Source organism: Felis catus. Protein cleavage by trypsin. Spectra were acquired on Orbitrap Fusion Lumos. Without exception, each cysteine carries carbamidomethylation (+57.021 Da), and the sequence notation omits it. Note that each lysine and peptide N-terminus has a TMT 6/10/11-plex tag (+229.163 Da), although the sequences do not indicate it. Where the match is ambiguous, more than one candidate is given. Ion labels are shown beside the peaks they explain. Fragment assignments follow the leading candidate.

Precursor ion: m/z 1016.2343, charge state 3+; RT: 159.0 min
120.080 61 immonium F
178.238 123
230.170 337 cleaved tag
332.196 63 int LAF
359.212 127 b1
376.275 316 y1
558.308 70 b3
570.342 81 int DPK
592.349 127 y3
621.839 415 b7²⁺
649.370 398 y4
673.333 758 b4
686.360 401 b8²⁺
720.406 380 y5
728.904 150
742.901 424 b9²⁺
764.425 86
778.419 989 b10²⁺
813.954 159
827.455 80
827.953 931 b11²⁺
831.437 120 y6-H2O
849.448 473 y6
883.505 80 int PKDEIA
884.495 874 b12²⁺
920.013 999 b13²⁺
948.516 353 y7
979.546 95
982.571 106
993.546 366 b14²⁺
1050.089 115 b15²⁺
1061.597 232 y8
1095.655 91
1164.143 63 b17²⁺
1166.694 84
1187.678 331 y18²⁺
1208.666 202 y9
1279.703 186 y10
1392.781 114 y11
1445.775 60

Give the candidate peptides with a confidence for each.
{"EAQDPKDEIAVLAFLVEAGSEK": "99%"}

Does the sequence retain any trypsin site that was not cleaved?
1 in total, after K6.

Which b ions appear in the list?
b1, b3, b4, b7, b8, b9, b10, b11, b12, b13, b14, b15 and b17.

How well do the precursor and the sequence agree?
The expected m/z is 1016.2354, making the error -1.0 ppm.